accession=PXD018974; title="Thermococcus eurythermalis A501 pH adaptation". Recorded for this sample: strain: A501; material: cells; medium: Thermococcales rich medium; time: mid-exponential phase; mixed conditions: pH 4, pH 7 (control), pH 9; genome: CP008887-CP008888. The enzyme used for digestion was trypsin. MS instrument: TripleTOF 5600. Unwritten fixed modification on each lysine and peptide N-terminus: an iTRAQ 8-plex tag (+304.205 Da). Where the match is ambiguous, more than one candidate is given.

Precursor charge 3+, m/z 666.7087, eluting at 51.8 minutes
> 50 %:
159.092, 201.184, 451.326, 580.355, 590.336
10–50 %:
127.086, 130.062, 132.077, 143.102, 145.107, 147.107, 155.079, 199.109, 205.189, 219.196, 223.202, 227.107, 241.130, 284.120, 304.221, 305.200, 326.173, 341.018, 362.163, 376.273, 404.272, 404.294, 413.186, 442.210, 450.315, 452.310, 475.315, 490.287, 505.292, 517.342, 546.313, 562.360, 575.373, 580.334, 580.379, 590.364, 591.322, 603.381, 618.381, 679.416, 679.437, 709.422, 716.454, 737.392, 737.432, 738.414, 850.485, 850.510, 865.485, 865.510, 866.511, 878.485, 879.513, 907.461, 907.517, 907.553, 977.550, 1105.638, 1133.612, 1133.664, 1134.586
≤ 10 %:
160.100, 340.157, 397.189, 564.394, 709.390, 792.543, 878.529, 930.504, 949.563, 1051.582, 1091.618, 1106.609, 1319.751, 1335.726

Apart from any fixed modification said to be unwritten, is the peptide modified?
No, none.

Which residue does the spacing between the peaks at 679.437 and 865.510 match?
Observed 186.073, residue mass 186.079, matched to tryptophan (W).

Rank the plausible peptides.
VADFLGPEWVEK
Confidence in the match: very high

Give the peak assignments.
159.092: immonium W | 284.120: int. GPE | 376.273: a1 | 404.272: b1 | 413.186: int. PEW | 451.326: y1 | 475.315: b2 | 546.313: y6++ | 562.360: a3 | 580.355: y2 | 590.336: b3 | 679.437: y3 | 709.422: a4 | 737.432: b4 | 850.510: b5 | 865.510: y4 | 907.517: b6 | 977.550: y5-NH3 | 1091.618: y6 | 1133.612: b8